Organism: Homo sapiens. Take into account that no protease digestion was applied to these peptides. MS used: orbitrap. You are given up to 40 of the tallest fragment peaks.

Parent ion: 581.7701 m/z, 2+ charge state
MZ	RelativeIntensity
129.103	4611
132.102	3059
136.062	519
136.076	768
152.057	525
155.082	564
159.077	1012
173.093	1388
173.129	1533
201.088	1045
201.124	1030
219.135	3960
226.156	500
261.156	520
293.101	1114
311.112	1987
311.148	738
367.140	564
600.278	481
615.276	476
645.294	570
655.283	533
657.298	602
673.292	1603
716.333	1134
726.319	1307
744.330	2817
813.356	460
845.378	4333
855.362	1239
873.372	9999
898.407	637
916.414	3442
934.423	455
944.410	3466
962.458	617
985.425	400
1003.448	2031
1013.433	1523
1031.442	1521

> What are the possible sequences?
AEQRDGSEASL
Confidence: very high

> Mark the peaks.
132.102 is y1 | 219.135 is y2 | 962.458 is y9 | 201.088 is b2 | 600.278 is b5 | 657.298 is b6 | 744.330 is b7 | 873.372 is b8 | 944.410 is b9 | 1031.442 is b10 | 201.124 is y2-H2O | 726.319 is b7-H2O | 855.362 is b8-H2O | 1013.433 is b10-H2O | 173.093 is a2 | 716.333 is a7 | 845.378 is a8 | 916.414 is a9 | 1003.448 is a10 | 159.077 is internal-AS

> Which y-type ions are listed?
y1, y2 and y9.

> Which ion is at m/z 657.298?
The m/z 657.298 peak is b6, meaning the first 6 residues (AEQRDG), charge 1+.

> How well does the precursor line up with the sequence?
Expected m/z 581.7704; deviation -0.5 ppm.

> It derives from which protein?
Laminin subunit gamma-1 (LAMC1, P11047), residues 528 to 538.